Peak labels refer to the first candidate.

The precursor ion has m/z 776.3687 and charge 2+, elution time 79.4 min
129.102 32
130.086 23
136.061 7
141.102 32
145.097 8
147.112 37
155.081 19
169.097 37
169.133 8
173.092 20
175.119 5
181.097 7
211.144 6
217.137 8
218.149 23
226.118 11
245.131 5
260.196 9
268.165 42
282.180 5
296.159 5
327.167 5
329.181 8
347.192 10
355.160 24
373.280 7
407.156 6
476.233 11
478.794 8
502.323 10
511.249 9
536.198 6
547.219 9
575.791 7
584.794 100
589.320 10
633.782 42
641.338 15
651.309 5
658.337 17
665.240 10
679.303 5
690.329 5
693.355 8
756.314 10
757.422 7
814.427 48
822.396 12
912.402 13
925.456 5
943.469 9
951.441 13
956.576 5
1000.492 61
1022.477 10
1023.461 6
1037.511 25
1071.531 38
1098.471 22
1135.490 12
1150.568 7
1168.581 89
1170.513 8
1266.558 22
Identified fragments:
| m/z | ion |
|---|---|
| 147.112 | y(1) |
| 218.149 | y(2) |
| 347.192 | y(3) |
| 476.233 | y(4) |
| 589.320 | y(5) |
| 756.314 | y(6) |
| 912.402 | y(8) |
| 1098.471 | y(10) |
| 1266.558 | y(12) |
| 633.782 | y(12)^2+ |
| 690.329 | y(13)^2+ |
| 173.092 | b(2) |
| 129.102 | y(1)-H2O |
| 130.086 | y(1)-NH3 |
| 329.181 | y(3)-H2O |
| 658.337 | y(6)-H3PO4 |
| 814.427 | y(8)-H3PO4 |
| 943.469 | y(9)-H3PO4 |
| 1000.492 | y(10)-H3PO4 |
| 1071.531 | y(11)-H3PO4 |
| 1168.581 | y(12)-H3PO4 |
| 584.794 | y(12)-H3PO4^2+ |
| 641.338 | y(13)-H3PO4^2+ |
| 155.081 | b(2)-H2O |
| 268.165 | b(3)-H2O |
| 145.097 | a(2) |
| 141.102 | PA-CO internal |
| 169.097 | PA internal |
| 211.144 | LP internal |
| 226.118 | PAG internal |
| 282.180 | LPA internal |
| 355.160 | PAGE internal |
| 511.249 | PAGEGV internal |
Top hit: ATLPAGEGVS(ph)LEEAK 99%
Mods: phosphorylation on S10
Monoisotopic mass: 1550.7229 Da
Mass error: -0.0 ppm
Intensity explained: 77%

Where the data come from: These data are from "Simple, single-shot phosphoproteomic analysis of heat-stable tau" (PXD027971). Species in the dataset: Macaca mulatta and Rattus norvegicus. Experimental condition: material: dorsolateral prefrontal cortex; time: 25.3 years of age; age group: aged; extract: heat-stable fraction, TiO2 phosphopeptide enrichment. Protein digestion was performed with trypsin. Mass spectrometer used: Q Exactive.